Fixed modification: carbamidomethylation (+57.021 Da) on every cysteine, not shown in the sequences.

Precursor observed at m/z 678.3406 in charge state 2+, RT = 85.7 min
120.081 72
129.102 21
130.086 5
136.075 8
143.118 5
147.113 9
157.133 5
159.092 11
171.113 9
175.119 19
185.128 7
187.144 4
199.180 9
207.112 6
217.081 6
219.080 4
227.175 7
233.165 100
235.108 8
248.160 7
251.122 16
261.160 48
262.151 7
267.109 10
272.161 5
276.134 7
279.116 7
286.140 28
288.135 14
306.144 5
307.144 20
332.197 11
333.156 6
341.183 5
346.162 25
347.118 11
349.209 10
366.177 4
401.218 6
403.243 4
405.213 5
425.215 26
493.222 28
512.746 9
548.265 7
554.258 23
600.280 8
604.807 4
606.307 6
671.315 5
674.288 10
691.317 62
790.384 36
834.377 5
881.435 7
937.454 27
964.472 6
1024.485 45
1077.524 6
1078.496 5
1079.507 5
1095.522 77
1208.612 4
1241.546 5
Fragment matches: immonium F at 120.081; immonium Y at 136.075; int(LA-CO) at 157.133; y1 at 175.119; int(LA) at 185.128; int(SF-CO) at 207.112; a2 at 233.165; int(SF) at 235.108; b2 at 261.160; y2 at 262.151; int(HE) at 267.109; int(LAS) at 272.161; int(ASF-H2O) at 288.135; int(ASF) at 306.144; b3 at 332.197; y5(2+) at 346.162; int(VHE) at 366.177; b4-H2O at 401.218; int(ASFV) at 405.213; y3 at 425.215; y8(2+) at 512.746; y9(2+) at 548.265; y4 at 554.258; y10(2+) at 604.807; y5-NH3 at 674.288; y5 at 691.317; y6 at 790.384; y7 at 937.454; y8 at 1024.485; y9-NH3 at 1078.496; y9-NH3+i at 1079.507; y9 at 1095.522; y10 at 1208.612
Possible sequences:
1. FLASFVHEYSR | 99%
PTMs: none
Formula: C64H90N16O17
Calculated monoisotopic mass: 1354.6670 Da
Matched intensity: 71%
Backbone bonds with an ion: 10 of 10
Protein's organism: Homo sapiens
Neutral mass: 1354.667 Da
Order taken from the database: none

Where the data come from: This sample is of Homo sapiens origin. Sample details: clinical group: histologically normal; time: fetal; material: heart; extract: basic reversed-phase peptide fractionation; method: basic reversed-phase fractionation, LTQ Orbitrap Elite; fraction: 14. The method of fragmentation was HCD.